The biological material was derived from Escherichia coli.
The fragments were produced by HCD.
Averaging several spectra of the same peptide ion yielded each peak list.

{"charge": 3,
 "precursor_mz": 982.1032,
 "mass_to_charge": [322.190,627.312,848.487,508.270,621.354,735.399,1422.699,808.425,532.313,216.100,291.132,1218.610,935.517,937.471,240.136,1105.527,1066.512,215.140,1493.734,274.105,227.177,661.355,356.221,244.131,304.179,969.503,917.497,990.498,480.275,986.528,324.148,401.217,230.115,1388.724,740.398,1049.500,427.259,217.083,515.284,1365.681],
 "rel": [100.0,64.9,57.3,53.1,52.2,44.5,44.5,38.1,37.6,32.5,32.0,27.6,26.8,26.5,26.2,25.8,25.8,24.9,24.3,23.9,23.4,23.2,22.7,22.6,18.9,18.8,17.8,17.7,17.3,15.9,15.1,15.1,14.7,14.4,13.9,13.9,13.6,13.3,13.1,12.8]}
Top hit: ALHWLNLSCMEGFDTGCEEFEKLTNG (very likely, 90%)
Modified residues: none
Elemental formula: C128H190N32O42S3
Theoretical neutral mass: 2943.2878 Da
Protein match: Sel1-repeat-containing protein YjcO (yjcO, P0AF56)
Position in protein: 204-229
Taxon: Escherichia coli
Matched peaks: 215.140 internal LT, 216.100 internal TN, 217.083 internal DT, 274.105 y3-NH3, 291.132 y3, 304.179 b3-H2O, 322.190 b3, 324.148 internal HW, 480.275 a4, 508.270 b4, 515.284 y5-NH3, 532.313 y5, 621.354 b5, 661.355 y6, 735.399 b6, 808.425 y7, 848.487 b7, 935.517 b8, 937.471 y8, 1066.512 y9